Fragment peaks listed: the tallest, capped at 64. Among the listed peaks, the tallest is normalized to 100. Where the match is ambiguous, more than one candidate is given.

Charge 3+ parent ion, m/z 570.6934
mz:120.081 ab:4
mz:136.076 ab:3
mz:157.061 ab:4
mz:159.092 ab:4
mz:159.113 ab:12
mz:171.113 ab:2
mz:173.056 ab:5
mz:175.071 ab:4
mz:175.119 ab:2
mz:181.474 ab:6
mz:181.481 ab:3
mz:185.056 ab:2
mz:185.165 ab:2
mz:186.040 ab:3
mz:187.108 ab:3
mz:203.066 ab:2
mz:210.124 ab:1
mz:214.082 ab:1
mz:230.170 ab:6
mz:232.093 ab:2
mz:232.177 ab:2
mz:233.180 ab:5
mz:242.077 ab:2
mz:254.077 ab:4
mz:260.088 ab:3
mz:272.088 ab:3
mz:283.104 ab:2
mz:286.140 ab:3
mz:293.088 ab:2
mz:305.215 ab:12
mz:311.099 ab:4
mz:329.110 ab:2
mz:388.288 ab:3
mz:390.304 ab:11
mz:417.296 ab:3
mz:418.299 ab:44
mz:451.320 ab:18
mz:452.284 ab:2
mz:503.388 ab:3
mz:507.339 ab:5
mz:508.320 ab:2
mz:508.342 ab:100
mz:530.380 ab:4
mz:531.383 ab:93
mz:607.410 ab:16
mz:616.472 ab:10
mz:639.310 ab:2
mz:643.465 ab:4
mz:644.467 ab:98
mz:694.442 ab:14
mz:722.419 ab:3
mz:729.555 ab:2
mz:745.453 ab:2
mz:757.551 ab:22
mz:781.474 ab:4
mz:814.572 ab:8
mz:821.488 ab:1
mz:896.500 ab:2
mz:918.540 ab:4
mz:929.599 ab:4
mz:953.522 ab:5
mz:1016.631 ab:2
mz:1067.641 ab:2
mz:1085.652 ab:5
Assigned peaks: 508.342 [y2]; 644.467 [b3]; 531.383 [b2]; 418.299 [b1]; 757.551 [b4]; 451.320 [y1]; 607.410 [y3]; 694.442 [y4]; 305.215 [intact tag]; 159.113 [int. SV-CO]; 390.304 [a1]; 616.472 [a3]; 814.572 [b5]; 953.522 [y7]; 1085.652 [b8-H2O]; 173.056 [int. GN[Deamidated]]; 157.061 [int. SS-H2O]; 781.474 [y5]; 929.599 [b6]; 175.071 [int. SS]; 503.388 [a2]; 260.088 [int. GN[Deamidated]S]; 187.108 [int. SV]; 286.140 [int. IGN[Deamidated]]; 729.555 [a4]; 896.500 [y6]; 242.077 [int. GN[Deamidated]S-H2O]; 171.113 [int. IG]; 1016.631 [b7]; 185.056 [int. N[Deamidated]S-H2O]; 203.066 [int. N[Deamidated]S]
Leading candidate: [TMTpro]-LLIIGN[Deamidated]SSVGK[TMTpro] (unlikely, 35%); else [TMTpro]-LLLIGN[Deamidated]SSVGK[TMTpro] (unlikely, 30%); else [TMTpro]-ILIIGN[Deamidated]SSVGK[TMTpro] (unlikely, 30%)

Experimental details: Species in the dataset: Homo sapiens and Mus musculus. Experimental condition: run type: fraction series; material: hippocampus; tmt channels: wild type and Crbn knockout mice (4 each); fraction: 4. enzyme=trypsin. Run on Orbitrap Eclipse, fragmented with HCD.